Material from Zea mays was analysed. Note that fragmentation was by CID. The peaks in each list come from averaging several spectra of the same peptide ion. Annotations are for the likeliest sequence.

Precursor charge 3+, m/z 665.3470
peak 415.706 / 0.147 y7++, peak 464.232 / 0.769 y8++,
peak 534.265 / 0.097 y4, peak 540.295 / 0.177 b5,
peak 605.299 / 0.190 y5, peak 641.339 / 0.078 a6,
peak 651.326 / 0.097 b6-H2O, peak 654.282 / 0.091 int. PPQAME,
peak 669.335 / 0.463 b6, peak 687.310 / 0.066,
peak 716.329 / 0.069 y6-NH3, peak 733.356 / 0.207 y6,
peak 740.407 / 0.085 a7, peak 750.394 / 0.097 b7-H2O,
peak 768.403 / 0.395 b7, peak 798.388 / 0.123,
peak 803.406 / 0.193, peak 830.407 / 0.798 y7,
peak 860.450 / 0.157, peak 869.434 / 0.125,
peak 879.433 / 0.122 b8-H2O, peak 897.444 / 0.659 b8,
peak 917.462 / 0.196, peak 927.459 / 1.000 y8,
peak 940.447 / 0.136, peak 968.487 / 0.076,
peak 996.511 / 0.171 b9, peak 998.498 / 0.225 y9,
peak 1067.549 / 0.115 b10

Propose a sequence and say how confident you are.
PLSIEEVEVAPPQAMEVR
Probability correct: 99%
Other candidates: nothing close

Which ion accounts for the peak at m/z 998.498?
The peak at m/z 998.498 is y9: the last 9 residues (APPQAMEVR), charge 1+.

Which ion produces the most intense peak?
That peak, m/z 927.459, is y8: the last 8 residues (PPQAMEVR), charge 1+.

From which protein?
Alcohol dehydrogenase 1 (ADH1, P00333), residues 21 to 38; it is shared, with other genes numbering 1.

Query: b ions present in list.
b5, b6, b7, b8, b9 and b10.